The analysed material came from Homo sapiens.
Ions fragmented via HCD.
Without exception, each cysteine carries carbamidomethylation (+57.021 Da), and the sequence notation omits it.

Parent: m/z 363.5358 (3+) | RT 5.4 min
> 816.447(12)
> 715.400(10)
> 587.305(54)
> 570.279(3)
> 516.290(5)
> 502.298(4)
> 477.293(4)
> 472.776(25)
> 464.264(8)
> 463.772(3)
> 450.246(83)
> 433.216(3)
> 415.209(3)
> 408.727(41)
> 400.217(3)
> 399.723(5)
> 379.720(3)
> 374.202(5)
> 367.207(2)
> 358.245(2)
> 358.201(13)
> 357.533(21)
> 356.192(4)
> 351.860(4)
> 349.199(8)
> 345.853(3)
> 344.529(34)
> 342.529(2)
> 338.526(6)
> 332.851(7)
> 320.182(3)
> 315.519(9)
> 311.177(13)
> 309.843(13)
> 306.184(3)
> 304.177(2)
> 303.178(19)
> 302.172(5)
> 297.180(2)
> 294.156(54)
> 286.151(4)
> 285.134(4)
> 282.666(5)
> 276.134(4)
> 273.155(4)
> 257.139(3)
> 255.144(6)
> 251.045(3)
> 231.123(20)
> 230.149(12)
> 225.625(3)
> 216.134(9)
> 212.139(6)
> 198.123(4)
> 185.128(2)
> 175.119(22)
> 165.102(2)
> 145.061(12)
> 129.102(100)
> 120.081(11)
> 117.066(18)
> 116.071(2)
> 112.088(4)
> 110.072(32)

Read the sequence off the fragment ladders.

Converting the precursor at m/z 363.5358 (3+) to neutral mass gives 1087.586 Da.

Start at 19.018 (water plus a proton) and follow the y series from the C-terminus:
y1 175.119: +156.101 = R
y2 303.178: +128.059 = Q
y3 450.246: +147.068 = F
y4 587.305: +137.059 = H
y5 715.400: +128.095 = K
y6 816.447: +101.047 = T
Delta mass, final y ion to intact peptide (MH+): 272.15 = a stretch of undetermined residues

b series, N-terminal residue first, counted from a proton (1.007):
b2 145.061: +144.054 = a gap that fits G + S (order open)
b3 273.155: +128.094 = K
b4 374.202: +101.047 = T
b5 502.298: +128.096 = K

Partial sequence: {144.054}KTKHFQR.

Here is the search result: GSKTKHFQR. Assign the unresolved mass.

- GS: calculated 144.053, observed 144.054
Calculated mass 1087.589 Da; observed 1087.586 Da.

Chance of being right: 99%
Matched peaks: 175.119: y1 +R, 303.178: y2 +Q, 450.246: y3 +F, 225.625: y3++, 587.305: y4 +H, 294.156: y4++, 715.400: y5 +K, 358.201: y5++, 816.447: y6 +T, 408.727: y6++, 472.776: y7++ +K, 315.519: y7+++, 516.290: y8++ +S, 344.529: y8+++, 145.061: b2 +GS, 273.155: b3 +K, 374.202: b4 +T, 502.298: b5 +K, 320.182: b6++ +H, 286.151: y2-NH3, 433.216: y3-NH3, 570.279: y4-NH3, 399.723: y6-H2O++, 400.217: y6-NH3++, 463.772: y7-H2O++, 464.264: y7-NH3++, 255.144: b3-H2O, 356.192: b4-H2O, 311.177: b6-H2O++, 117.066: a2, 357.533: precursor-H2O+++, 198.123: internal-SK-H2O, 212.139: internal-KT-H2O, 216.134: internal-SK, 230.149: internal-KT, 257.139: internal-HF-CO, 276.134: internal-FQ, 285.134: internal-HF, 349.199: internal-TKH-H2O, 358.245: internal-KTK, 367.207: internal-TKH, 110.072: imm H, 112.088: imm R-NH3, 120.081: imm F